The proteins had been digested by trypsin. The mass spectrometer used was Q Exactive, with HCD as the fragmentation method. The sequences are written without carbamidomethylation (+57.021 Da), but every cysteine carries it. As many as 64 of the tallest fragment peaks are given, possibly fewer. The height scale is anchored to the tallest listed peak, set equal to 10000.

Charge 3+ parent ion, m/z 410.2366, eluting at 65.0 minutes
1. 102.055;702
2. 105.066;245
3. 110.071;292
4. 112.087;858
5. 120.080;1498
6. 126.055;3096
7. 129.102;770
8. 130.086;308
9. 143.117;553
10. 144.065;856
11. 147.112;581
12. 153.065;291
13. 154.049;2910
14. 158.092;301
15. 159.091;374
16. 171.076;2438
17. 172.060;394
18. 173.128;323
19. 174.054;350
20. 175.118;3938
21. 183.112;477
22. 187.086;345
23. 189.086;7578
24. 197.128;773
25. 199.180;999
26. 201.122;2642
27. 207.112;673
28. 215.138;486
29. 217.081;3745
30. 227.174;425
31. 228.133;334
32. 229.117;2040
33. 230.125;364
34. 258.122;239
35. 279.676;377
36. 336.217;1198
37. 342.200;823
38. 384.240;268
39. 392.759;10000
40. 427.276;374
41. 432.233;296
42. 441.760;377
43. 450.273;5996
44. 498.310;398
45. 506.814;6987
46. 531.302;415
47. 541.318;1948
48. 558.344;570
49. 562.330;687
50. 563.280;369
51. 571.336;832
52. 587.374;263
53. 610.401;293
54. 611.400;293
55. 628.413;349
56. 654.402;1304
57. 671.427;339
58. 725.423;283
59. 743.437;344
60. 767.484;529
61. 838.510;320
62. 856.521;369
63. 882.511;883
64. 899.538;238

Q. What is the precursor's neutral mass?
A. Applying (m/z − 1.00728) × 3 yields 1227.688 Da.

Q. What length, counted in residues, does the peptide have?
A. The peptide is 10 residues long.

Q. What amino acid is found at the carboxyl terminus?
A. R = arginine.

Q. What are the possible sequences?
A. SEIDLLNIRR [firm]

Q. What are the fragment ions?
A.
102.055	E immonium
112.087	R-NH3 immonium
158.092	y1-NH3+
175.118	y1+
189.086	a2+
199.180	internal LL-CO
201.122	internal ID-CO
217.081	b2+
227.174	internal LL
228.133	internal LN
229.117	internal ID
279.676	y4++
336.217	y5++
342.200	internal IDL
392.759	y6++
427.276	y3-NH3+
441.760	y7-NH3++
450.273	y7++
506.814	y8++
541.318	y4-NH3+
558.344	y4+
562.330	y9-H2O++
571.336	y9++
654.402	y5-NH3+
671.427	y5+
767.484	y6-NH3+
882.511	y7-NH3+
899.538	y7+

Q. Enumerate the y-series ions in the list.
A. y1, y4, y5, y6, y7, y8 and y9.

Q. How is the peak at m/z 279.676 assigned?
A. The signal at m/z 279.676 corresponds to y4++, namely the last 4 residues (NIRR), charge 2+.

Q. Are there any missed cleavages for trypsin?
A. Yes, 1; the enzyme did not cut after R9.